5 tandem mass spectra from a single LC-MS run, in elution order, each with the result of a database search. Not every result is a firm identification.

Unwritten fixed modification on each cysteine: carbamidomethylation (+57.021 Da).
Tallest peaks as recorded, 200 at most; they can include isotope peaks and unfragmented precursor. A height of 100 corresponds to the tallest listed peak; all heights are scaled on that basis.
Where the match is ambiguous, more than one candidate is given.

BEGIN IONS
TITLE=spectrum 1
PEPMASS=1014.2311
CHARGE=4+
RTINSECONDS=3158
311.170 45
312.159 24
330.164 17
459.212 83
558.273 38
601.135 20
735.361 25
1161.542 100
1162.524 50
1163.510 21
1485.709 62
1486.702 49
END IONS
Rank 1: TVEEVPVNPNEGTVEGTSNQETEKPVQPAEETQTNSGK, 60%; else anything else, 40%
Explained peaks:
311.17: int(PVN)
312.16: b3-H2O
330.16: b3
459.21: b4
558.27: b5
735.36: y7
1161.54: y11
1485.71: y14
1486.70: y14 M+1

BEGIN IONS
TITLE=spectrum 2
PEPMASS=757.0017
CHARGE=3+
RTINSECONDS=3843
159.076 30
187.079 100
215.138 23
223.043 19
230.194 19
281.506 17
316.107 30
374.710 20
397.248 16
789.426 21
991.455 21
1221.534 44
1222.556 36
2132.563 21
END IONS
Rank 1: GEELFGSNDVDDSDYASAHIK, 60%; else anything else, 40%
Explained peaks:
159.08: a2
397.25: y3
789.43: y7
1221.53: y11

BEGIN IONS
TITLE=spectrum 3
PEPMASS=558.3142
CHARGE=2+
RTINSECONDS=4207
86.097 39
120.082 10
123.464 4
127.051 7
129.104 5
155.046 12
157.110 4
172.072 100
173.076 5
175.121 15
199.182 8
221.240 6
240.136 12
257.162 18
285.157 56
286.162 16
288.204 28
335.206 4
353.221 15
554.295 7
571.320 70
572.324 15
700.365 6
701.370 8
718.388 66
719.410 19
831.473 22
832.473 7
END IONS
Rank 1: GNLIFPGELR, 99%
Error: +0.3 ppm
Explained intensity: 84%
Protein: tRNA-binding domain-containing protein (SP_1910, A0A0H2URR3)
Explained peaks:
86.10: imm(L/I)
120.08: imm(F)
155.05: b2-NH3
157.11: y1-H2O
172.07: b2
173.08: b2 M+1
175.12: y1
257.16: a3
285.16: b3
286.16: b3 M+1
288.20: y2
554.30: y5-NH3
571.32: y5
572.32: y5 M+1
718.39: y6
831.47: y7
832.47: y7 M+1

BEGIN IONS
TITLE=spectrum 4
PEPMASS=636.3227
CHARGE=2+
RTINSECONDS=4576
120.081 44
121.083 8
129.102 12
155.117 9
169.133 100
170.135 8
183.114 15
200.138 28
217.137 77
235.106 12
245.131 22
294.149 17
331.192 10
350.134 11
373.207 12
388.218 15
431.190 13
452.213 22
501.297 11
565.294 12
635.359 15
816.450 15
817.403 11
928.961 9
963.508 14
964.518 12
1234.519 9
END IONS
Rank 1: LMFSDILGTM[+15.9949]K, 90%
Error: +0.6 ppm
Explained intensity: 52%
Protein: Glutamine synthetase (glnA, A0A0H2ZNI4)
Explained peaks:
120.08: imm(F)
121.08: imm(F) M+1
129.10: y1-H2O
217.14: a2
245.13: b2
294.15: y2
350.13: int(FSD)
388.22: y4-CH4SO
452.21: y4
565.29: y5
816.45: y8-CH4SO
963.51: y9-CH4SO
964.52: y9-CH4SO M+1

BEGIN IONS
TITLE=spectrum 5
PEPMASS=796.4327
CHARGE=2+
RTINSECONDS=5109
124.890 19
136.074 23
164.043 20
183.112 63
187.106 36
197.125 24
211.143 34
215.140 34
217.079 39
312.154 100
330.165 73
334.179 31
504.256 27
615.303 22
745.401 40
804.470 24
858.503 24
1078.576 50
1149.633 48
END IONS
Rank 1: LSEIAGYLLQDIEK, 90%
Error: +0.2 ppm
Explained intensity: 69%
Protein: DNA topoisomerase 4 subunit A (parC, P72525)
Explained peaks:
136.07: imm(Y)
183.11: b2-H2O
217.08: int(SE)
312.15: b3-H2O
330.17: b3
504.26: y4
615.30: y5-NH3
745.40: y6
858.50: y7
1078.58: y9
1149.63: y10

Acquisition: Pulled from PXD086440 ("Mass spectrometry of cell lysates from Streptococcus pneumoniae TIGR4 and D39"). Organisms in this study: Streptococcus pneumoniae TIGR4 and Streptococcus pneumoniae D39. The sample: strain: TIGR4; genotype: wild type; material: cell lysate; extract: size-exclusion fractions 4-5, >10 kDa, SDS-PAGE band. Protein digestion was performed with trypsin. Instrument for these spectra: Q Exactive HF.